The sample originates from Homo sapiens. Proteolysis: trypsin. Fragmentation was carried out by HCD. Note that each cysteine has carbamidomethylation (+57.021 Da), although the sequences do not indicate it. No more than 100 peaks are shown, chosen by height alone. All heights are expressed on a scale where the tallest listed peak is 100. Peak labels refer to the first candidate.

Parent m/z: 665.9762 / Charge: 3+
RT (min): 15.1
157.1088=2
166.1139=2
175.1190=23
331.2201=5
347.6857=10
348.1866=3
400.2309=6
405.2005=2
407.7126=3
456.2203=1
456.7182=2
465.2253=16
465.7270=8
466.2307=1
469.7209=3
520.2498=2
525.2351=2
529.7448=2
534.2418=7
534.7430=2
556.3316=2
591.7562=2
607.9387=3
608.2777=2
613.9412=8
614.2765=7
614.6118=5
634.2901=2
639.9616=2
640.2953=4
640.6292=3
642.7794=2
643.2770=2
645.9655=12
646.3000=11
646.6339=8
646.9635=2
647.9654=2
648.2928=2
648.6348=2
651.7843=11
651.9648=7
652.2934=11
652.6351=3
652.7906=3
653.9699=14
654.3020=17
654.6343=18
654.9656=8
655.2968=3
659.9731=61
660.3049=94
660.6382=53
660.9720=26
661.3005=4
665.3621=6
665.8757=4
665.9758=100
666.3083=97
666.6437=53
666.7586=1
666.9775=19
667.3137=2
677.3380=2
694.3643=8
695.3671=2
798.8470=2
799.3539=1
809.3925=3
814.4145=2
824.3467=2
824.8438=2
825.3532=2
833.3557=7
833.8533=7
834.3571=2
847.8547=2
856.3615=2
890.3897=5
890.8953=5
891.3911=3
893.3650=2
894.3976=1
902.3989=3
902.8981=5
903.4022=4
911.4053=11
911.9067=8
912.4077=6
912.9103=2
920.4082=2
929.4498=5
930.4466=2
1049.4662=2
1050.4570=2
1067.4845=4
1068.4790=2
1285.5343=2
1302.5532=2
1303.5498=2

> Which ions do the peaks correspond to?
157.1088 = y1-H2O; 166.1139 = y2^2+; 175.1190 = y1; 331.2201 = y2; 347.6857 = y5^2+; 348.1866 = y5^2+ iso1; 400.2309 = b3; 405.2005 = y6^2+; 407.7126 = b6^2+; 456.2203 = b7-H2O^2+; 456.7182 = b7-NH3^2+; 465.2253 = b7^2+; 465.7270 = b7^2+ iso1; 466.2307 = b7^2+ iso2; 469.7209 = y7^2+; 520.2498 = internal AYER; 525.2351 = y8-H2O^2+; 529.7448 = b8^2+; 534.2418 = y8^2+; 534.7430 = y8^2+ iso1; 556.3316 = b4; 591.7562 = y9^2+; 642.7794 = b10-H2O^2+; 643.2770 = b10-H2O^2+ iso1; 651.7843 = b10^2+; 659.9731 = p-H2O^3+; 660.3049 = p-NH3^3+; 660.6382 = p-NH3^3+ iso1; 660.9720 = p-NH3^3+ iso2; 661.3005 = p-NH3^3+ iso3; 665.9758 = p^3+; 666.3083 = p^3+ iso1; 666.6437 = p^3+ iso2; 666.9775 = p^3+ iso3; 677.3380 = y5-NH3; 694.3643 = y5; 695.3671 = y5 iso1; 798.8470 = y12^2+; 799.3539 = y12^2+ iso1; 809.3925 = y6; 814.4145 = b6; 824.3467 = b13-H2O^2+; 824.8438 = b13-H2O^2+ iso1; 833.3557 = b13^2+; 833.8533 = b13^2+ iso1; 834.3571 = b13^2+ iso2; 847.8547 = y13-NH3^2+; 856.3615 = y13^2+; 902.3989 = b14-H2O^2+; 902.8981 = b14-NH3^2+; 903.4022 = b14-NH3^2+ iso1; 911.4053 = b14^2+; 911.9067 = b14^2+ iso1; 912.4077 = b14^2+ iso2; 912.9103 = b14^2+ iso3; 929.4498 = b7; 930.4466 = b7 iso1; 1049.4662 = y8-H2O; 1067.4845 = y8; 1068.4790 = y8 iso1; 1285.5343 = b10-NH3; 1302.5532 = b10; 1303.5498 = b10 iso1

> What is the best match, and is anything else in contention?
KRDREEDEEDAYERR [0.98]

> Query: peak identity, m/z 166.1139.
What appears at m/z 166.1139 is y2^2+, namely the last 2 residues (RR), charge 2+.